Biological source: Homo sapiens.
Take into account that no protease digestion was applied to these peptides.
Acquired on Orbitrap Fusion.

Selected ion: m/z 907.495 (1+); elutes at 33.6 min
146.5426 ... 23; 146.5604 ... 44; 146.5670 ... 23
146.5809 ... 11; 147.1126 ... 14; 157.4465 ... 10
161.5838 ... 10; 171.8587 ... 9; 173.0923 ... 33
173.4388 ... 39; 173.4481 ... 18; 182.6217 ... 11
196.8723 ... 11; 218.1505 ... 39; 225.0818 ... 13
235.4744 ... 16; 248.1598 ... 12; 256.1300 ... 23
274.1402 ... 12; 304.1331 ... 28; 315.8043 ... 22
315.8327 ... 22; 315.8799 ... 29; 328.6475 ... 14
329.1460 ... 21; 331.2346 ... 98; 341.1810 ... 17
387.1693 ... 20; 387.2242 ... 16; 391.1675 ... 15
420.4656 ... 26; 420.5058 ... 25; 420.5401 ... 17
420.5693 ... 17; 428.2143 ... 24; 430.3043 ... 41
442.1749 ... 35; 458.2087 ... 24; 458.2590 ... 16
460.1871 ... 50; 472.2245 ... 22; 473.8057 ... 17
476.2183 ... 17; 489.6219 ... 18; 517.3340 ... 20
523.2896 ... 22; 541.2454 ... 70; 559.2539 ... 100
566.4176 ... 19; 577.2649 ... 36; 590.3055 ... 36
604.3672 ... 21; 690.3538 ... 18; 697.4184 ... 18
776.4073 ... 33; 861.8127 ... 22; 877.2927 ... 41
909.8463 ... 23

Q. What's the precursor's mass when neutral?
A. First m/z − 1.00728, then × 1: 906.488 Da.

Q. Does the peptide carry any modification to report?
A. None.

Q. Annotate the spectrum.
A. 147.1126 [y1]; 218.1505 [y2]; 331.2346 [y3]; 430.3043 [y4]; 517.3340 [y5]; 604.3672 [y6]; 173.0923 [b2]; 304.1331 [b3]; 391.1675 [b4]; 577.2649 [b6]; 690.3538 [b7]; 460.1871 [b5-H2O]; 559.2539 [b6-H2O]; 256.1300 [int SSV-H2O]; 274.1402 [int SSV]; 387.2242 [int SSVL]

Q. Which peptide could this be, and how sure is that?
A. TAMSSVLAK 99%

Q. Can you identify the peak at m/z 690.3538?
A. m/z 690.3538 is assigned as b7, that is, the first 7 residues (TAMSSVL), charge 1+.

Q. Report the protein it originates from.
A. Eukaryotic translation initiation factor 3 subunit A (EIF3A, Q14152), residues 524 to 532.

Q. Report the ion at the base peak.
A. The peak at m/z 559.2539 is b6-H2O: the first 6 residues (TAMSSV), charge 1+ after loss of water.